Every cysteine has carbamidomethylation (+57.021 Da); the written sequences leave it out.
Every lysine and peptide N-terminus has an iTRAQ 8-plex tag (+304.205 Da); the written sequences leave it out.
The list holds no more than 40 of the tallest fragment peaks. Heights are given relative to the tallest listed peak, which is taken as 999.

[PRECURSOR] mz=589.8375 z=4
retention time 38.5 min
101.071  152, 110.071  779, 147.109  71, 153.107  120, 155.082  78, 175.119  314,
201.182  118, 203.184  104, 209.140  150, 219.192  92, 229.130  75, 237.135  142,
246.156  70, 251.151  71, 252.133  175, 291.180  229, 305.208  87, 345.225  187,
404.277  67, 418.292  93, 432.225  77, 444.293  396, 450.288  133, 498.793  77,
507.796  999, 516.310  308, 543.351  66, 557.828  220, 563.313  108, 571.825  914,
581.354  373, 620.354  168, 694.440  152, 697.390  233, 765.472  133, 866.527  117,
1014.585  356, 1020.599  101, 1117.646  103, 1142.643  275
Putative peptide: VRLPEDQPPGPTALHVVAR - 99%
Calculated monoisotopic mass: 2355.3330 Da | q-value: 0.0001 | Residues the ladder does not order: R2-E5
Fragment ions:
101.071  152 = imm Q, 110.071  779 = imm H, 147.109  71 = ?, 153.107  120 = ?, 155.082  78 = PG internal, 175.119  314 = y1,
201.182  118 = ?, 203.184  104 = ?, 209.140  150 = HV-28 internal, 219.192  92 = ?, 229.130  75 = y2-17, 237.135  142 = HV internal,
246.156  70 = y2, 251.151  71 = LH internal, 252.133  175 = PPG internal, 291.180  229 = y5^2+, 305.208  87 = ?, 345.225  187 = y3,
404.277  67 = b1, 418.292  93 = ?, 432.225  77 = ?, 444.293  396 = y4, 450.288  133 = b5^2+, 498.793  77 = b6-18^2+,
507.796  999 = b6^2+, 516.310  308 = ?, 543.351  66 = b2-17, 557.828  220 = ?, 563.313  108 = b7-17^2+, 571.825  914 = b7^2+,
581.354  373 = y5, 620.354  168 = b8^2+, 694.440  152 = y6, 697.390  233 = b10^2+, 765.472  133 = y7, 866.527  117 = y8,
1014.585  356 = b6, 1020.599  101 = y10, 1117.646  103 = y11, 1142.643  275 = b7

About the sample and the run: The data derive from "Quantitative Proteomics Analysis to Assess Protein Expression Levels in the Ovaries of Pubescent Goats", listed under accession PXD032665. Material from Capra hircus was analysed. Sample conditions: strain: Anhui white goat; material: ovary; itraq mix: prepubertal and pubertal ovaries. The proteins were cleaved with trypsin. Run on Q Exactive HF.